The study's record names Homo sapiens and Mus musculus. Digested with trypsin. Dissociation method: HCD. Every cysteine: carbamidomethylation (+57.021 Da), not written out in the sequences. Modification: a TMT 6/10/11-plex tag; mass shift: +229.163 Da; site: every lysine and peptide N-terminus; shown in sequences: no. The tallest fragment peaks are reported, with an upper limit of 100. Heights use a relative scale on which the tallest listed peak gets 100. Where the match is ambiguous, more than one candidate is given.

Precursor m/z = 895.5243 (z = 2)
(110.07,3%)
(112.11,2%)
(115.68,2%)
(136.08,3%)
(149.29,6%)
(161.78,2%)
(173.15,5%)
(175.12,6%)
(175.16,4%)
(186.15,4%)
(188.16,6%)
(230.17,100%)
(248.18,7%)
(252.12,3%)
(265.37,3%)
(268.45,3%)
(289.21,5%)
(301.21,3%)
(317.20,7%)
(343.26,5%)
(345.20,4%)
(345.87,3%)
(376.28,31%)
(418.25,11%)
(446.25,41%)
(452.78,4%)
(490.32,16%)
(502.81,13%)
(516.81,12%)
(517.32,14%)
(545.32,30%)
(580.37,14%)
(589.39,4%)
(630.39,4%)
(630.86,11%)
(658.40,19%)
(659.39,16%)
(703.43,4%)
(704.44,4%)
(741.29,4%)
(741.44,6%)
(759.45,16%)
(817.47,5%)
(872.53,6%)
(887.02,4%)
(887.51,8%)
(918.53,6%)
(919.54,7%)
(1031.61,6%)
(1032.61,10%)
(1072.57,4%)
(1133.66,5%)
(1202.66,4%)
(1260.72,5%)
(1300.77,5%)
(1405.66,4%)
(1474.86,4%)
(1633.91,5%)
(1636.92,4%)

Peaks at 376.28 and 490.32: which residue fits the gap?
Measured gap 114.04 versus residue mass 114.04: a match to asparagine (N).

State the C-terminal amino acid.
K = lysine.

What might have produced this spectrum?
SEVLTLTNNVNK
How sure: almost certain

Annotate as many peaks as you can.
| m/z | ion |
|---|---|
| 376.28 | y1 |
| 490.32 | y2 |
| 589.39 | y3 |
| 703.43 | y4 |
| 817.47 | y5 |
| 918.53 | y6 |
| 1031.61 | y7 |
| 317.20 | b1 |
| 446.25 | b2 |
| 545.32 | b3 |
| 658.40 | b4 |
| 759.45 | b5 |
| 872.53 | b6 |
| 741.44 | b5-H2O |
| 289.21 | a1 |
| 418.25 | a2 |
| 517.32 | a3 |
| 887.02 | p-NH3++ |
| 230.17 | intact tag |
| 919.54 | y6 isotope |